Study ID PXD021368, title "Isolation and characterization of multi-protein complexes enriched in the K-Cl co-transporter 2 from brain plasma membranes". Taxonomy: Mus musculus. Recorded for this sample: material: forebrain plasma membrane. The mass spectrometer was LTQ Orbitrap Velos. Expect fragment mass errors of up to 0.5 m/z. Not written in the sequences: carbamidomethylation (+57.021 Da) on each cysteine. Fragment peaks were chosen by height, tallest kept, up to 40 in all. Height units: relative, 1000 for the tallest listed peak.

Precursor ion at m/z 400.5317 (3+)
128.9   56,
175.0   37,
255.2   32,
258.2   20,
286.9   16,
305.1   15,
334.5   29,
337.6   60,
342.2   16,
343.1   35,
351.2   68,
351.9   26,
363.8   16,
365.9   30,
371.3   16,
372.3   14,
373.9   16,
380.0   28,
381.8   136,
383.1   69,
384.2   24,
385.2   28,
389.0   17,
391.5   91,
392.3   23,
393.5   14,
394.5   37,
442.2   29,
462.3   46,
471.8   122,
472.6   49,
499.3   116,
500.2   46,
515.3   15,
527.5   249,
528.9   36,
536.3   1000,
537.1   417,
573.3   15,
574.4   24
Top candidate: KEKENKS(+79.97)EK (confidence 55%)
Neutral mass: 1198.573 Da
Interpreted peaks:
y7^2+: 471.8
y8^2+: 536.3
b8^2+ or y8-18^2+: 527.5